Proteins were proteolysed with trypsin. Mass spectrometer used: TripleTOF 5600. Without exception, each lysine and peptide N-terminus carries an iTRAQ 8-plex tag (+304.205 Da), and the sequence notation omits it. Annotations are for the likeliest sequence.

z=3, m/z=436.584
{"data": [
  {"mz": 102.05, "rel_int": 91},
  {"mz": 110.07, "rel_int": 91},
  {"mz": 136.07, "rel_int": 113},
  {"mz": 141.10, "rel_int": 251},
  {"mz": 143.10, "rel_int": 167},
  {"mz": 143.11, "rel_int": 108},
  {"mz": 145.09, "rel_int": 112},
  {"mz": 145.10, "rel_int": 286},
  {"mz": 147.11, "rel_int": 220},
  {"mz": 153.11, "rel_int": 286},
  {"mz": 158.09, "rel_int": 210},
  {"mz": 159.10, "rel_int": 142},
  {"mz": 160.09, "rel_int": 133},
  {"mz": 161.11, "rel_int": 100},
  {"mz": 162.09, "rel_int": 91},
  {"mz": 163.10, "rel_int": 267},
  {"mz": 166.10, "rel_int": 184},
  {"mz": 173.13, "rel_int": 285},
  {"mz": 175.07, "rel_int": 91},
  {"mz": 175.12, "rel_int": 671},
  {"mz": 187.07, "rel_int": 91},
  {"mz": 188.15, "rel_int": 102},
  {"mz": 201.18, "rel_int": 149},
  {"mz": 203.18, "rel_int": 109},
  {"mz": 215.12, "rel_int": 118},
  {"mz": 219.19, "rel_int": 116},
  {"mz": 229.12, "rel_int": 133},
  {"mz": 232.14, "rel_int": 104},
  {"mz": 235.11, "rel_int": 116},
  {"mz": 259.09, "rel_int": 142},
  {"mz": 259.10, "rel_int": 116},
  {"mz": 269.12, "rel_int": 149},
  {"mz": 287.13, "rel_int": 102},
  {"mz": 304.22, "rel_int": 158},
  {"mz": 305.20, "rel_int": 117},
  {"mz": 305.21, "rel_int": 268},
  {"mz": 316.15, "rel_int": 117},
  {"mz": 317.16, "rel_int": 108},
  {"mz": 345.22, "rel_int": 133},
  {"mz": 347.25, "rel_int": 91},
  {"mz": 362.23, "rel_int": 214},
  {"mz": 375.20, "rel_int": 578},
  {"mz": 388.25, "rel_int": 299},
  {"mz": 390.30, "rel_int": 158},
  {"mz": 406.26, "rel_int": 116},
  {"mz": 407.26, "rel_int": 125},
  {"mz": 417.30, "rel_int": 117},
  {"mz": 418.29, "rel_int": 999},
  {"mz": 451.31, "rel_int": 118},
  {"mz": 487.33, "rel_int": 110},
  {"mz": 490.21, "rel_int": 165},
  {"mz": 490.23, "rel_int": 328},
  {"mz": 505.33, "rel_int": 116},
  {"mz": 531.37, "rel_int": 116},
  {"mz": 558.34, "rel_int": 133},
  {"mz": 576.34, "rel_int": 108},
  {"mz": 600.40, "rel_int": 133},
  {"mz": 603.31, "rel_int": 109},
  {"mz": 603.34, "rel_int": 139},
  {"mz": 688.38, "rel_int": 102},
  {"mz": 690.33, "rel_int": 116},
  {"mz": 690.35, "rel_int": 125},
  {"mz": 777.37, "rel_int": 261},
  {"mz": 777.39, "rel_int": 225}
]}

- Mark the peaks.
  175.12 is y1+ +R, 375.20 is y3+ +AE, 490.23 is y4+ +D, 603.31 is y5+ +L, 690.35 is y6+ +S, 777.37 is y7+ +S, 418.29 is b1+ +I, 531.37 is b2+ +I, 158.09 is y1-NH3+, 287.13 is y2-NH3+, 600.40 is b3-H2O+, 390.30 is a1+, 316.15 is internal SLD, 102.05 is Imm-E, 305.21 is tag ion

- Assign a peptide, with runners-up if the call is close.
  IISSLDAER
Confidence in the match: 0.99
Runners-up: -

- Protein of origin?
  Uncharacterized protein (TEU_04015, A0A097QSX7), residues 35 to 43.

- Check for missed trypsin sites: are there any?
  Zero missed sites.

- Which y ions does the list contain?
  y1, y3, y4, y5, y6 and y7.

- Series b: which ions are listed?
  b1 and b2.